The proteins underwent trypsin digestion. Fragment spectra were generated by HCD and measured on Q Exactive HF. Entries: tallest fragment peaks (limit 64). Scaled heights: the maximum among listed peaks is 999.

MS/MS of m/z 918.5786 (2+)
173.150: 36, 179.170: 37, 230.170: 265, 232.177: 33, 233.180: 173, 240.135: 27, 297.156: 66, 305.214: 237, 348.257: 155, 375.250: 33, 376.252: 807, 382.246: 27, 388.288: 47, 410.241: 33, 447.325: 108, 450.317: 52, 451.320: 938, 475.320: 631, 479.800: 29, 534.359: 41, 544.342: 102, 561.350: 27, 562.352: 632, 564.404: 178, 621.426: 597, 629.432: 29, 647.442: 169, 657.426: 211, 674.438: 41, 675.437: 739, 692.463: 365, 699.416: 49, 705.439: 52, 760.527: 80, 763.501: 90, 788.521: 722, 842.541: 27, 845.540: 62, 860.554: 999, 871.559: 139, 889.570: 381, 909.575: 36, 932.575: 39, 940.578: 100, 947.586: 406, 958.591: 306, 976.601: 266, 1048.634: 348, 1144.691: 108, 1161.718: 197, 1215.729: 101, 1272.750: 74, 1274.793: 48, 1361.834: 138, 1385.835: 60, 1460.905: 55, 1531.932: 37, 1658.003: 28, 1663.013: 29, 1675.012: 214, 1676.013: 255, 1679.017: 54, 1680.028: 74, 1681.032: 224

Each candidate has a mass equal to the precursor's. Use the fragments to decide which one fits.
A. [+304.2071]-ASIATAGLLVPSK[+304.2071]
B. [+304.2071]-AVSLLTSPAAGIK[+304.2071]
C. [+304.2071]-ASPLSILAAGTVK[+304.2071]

Answer: B ([+304.2071]-AVSLLTSPAAGIK[+304.2071]). How many b and y ions match? 4 for A, 23 for B and 4 for C.

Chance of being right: 0.99
Peak identities: int. PAA 240.14, int. PAAG 297.16, whole tag 305.21, a(1) 348.26, b(1) 376.25, int. PAAGI 410.24, a(2) 447.33, y(1) 451.32, b(2) 475.32, a(3) 534.36, b(3)-H2O 544.34, b(3) 562.35, y(2) 564.40, y(3) 621.43, a(4) 647.44, b(4)-H2O 657.43, b(4) 675.44, y(4) 692.46, a(5) 760.53, y(5) 763.50, b(5) 788.52, y(6) 860.55, b(6)-H2O 871.56, b(6) 889.57, precursor-H2O 2+ 909.58, y(7) 947.59, b(7)-H2O 958.59, b(7) 976.60, y(8) 1048.63, b(9) 1144.69, y(9) 1161.72, b(10) 1215.73, b(11) 1272.75, y(10) 1274.79, y(11) 1361.83, b(12) 1385.84, y(12) 1460.91